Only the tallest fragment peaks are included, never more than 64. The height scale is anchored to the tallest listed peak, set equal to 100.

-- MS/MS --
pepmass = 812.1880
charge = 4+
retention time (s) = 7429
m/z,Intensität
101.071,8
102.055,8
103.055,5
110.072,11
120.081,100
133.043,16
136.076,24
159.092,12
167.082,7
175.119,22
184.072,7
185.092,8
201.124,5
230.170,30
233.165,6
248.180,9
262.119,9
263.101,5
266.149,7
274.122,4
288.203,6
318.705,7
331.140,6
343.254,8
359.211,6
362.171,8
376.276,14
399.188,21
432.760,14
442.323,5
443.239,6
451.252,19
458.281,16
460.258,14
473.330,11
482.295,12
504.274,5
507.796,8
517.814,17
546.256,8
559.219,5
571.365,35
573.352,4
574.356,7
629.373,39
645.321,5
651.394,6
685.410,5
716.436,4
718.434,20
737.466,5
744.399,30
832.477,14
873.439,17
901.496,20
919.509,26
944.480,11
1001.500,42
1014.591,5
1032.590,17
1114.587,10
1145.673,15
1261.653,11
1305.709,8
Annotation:
- y1 +R, 175.12
- y4 +EIS, 504.27
- y6 +LV, 716.44
- b4(2+), 318.71
- b6(2+) +VE, 432.76
- b7(2+) +V, 482.30
- b8(2+) +A, 517.81
- b9(2+) +L, 574.36
- b11-18(2+), 651.39
- Q immonium, 101.07
- E immonium, 102.06
- H immonium, 110.07
- F immonium, 120.08
- Y immonium, 136.08
- cleaved tag, 230.17
Suggested sequence: [+229.1629]-VVHAVEVALATFNAESNGSYLQLVEISR
Posterior probability: 90%
Chemical formula: C142[13C]4H234N37[15N]O45
Monoisotopic mass: 3244.7295 Da
Precursor error: -2.0 ppm
Explained intensity: 31%
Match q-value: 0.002
Protein: Alpha-2-HS-glycoprotein (AHSG, P12763)
Organism: Bos taurus
Measured neutral mass: 3244.723 Da
Order not shown by the fragments: V1-A4, V5-E6, A10-Q22, L23-V24, E25-S27

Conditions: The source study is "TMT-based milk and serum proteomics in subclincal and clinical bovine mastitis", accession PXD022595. Organism of origin: Bos taurus. Experimental condition: material: serum. Digestion enzyme: trypsin. Tandem mass spectra were obtained on Q Exactive.